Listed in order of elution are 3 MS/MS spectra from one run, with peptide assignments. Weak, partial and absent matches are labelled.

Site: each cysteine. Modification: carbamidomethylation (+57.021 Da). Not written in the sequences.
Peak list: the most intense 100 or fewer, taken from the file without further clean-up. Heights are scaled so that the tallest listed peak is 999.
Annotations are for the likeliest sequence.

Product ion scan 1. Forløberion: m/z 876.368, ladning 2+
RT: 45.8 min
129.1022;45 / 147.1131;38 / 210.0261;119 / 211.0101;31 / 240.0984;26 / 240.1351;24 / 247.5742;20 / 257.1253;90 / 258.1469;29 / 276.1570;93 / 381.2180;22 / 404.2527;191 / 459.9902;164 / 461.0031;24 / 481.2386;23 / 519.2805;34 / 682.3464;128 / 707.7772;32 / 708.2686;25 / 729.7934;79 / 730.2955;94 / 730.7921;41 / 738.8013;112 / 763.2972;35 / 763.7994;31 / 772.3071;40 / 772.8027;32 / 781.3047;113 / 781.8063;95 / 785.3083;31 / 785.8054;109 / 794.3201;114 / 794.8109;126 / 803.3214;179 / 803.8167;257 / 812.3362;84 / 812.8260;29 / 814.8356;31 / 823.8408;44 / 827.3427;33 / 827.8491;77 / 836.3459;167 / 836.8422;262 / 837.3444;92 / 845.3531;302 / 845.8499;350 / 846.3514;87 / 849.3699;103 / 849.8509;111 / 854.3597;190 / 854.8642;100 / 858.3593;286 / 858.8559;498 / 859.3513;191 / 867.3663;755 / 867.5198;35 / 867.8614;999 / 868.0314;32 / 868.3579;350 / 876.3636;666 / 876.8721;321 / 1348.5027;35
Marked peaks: {"147.1131": "y1 +K", "276.1570": "y2 +E", "404.2527": "y3 +K", "519.2805": "y4 +D", "682.3464": "y5 +Y", "812.3362": "y13²⁺", "257.1253": "b2 +QQ", "1348.5027": "b11", "738.8013": "b12²⁺ +K", "803.3214": "b13²⁺ +E", "129.1022": "y1-H2O", "258.1469": "y2-H2O", "240.0984": "b2-NH3", "729.7934": "b12-H2O²⁺", "730.2955": "b12-NH3²⁺", "794.3201": "b13-H2O²⁺", "794.8109": "b13-NH3²⁺", "867.3663": "parent-H2O²⁺", "867.8614": "parent-NH3²⁺", "730.7921": "b12-NH3²⁺ 13C", "803.8167": "b13²⁺ 13C", "868.3579": "parent-NH3²⁺ 13C"}
Best hit: QQIEETTSDYDKEK, carrying a calcium ion in place of two protons (+37.947 Da) at an undetermined site (prob. 0.90)

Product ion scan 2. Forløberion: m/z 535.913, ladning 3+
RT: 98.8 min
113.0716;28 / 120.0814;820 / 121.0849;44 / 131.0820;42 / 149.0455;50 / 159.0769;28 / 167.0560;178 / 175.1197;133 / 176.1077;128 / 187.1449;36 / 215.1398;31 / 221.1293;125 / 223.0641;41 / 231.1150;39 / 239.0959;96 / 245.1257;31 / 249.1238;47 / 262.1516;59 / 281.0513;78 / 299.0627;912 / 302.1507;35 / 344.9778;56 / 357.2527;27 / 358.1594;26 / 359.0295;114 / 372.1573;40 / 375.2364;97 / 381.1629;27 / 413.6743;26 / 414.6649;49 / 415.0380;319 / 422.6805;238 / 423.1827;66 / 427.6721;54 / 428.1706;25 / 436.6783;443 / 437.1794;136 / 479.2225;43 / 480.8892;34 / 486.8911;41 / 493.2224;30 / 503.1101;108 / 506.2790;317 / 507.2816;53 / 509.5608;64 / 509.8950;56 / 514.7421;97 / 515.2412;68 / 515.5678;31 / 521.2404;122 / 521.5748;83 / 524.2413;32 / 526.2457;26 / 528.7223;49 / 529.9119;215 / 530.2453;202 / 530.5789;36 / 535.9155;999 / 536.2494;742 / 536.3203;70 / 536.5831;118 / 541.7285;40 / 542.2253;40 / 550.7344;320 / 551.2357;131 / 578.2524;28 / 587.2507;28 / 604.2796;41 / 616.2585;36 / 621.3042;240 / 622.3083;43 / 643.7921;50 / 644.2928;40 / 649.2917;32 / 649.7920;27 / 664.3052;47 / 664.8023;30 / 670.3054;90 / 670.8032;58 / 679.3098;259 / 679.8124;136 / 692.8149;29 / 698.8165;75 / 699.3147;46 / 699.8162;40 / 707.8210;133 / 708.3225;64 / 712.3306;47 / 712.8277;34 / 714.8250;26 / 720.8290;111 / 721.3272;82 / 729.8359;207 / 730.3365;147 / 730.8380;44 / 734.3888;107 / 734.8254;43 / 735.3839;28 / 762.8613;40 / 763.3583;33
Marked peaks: {"175.1197": "y1 +R", "262.1516": "y2 +S", "375.2364": "y3 +L", "506.2790": "y4 +M", "621.3042": "y5 +D", "734.3888": "y6 +I", "587.2507": "y10²⁺", "643.7921": "y11²⁺ +L", "679.3098": "y12²⁺ +A", "729.8359": "y13²⁺ +T", "486.8911": "y13³⁺", "249.1238": "b2 +FT", "245.1257": "y2-NH3", "604.2796": "y5-NH3", "670.3054": "y12-H2O²⁺", "720.8290": "y13-H2O²⁺", "231.1150": "b2-H2O", "302.1507": "b3-H2O", "221.1293": "a2", "529.9119": "parent-H2O³⁺", "535.9155": "parent³⁺", "120.0814": "imm(F)", "121.0849": "imm(F) 13C", "507.2816": "y4 13C", "530.2453": "parent-H2O³⁺ 13C", "530.5789": "parent-H2O³⁺ 13C2", "536.2494": "parent³⁺ 13C", "536.5831": "parent³⁺ 13C2", "622.3083": "y5 13C", "644.2928": "y11²⁺ 13C", "670.8032": "y12-H2O²⁺ 13C", "679.8124": "y12²⁺ 13C", "721.3272": "y13-H2O²⁺ 13C", "730.3365": "y13²⁺ 13C", "730.8380": "y13²⁺ 13C2"}
Best hit: FTALQSGEIDMLSR and a calcium ion in place of two protons (+37.947 Da), position not fixed by the fragments (prob. 0.90)

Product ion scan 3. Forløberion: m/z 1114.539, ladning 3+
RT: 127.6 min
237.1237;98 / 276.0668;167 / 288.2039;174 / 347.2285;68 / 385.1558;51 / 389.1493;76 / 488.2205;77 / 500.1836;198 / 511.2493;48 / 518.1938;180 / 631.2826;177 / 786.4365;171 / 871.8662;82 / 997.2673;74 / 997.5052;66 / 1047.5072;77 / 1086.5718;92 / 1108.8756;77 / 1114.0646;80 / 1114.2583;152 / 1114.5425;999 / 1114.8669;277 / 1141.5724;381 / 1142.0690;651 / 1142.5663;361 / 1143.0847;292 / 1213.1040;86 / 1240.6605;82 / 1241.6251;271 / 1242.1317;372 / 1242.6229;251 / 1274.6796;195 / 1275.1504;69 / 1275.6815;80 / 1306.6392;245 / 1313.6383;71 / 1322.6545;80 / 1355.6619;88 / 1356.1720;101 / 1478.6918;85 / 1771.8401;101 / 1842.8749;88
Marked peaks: {"347.2285": "y3 +LSK", "1771.8401": "y16", "1842.8749": "y17 +A", "1213.1040": "y23²⁺", "1241.6251": "y24²⁺ +G", "1355.6619": "y26²⁺ +VE", "518.1938": "b4", "631.2826": "b5 +I", "385.1558": "b3-H2O", "500.1836": "b4-H2O", "389.1493": "int. ICD", "488.2205": "int. CDIV", "1242.1317": "y24²⁺ 13C", "1242.6229": "y24²⁺ 13C2", "1356.1720": "y26²⁺ 13C"}
Best hit: EICDIVEGPVSAEVAATEYAEMMKEAAVLSK with an M+1 precursor (prob. 0.60) or something unlisted (prob. 0.40)

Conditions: Peptides were produced with trypsin as the protease. Acquired on Q Exactive.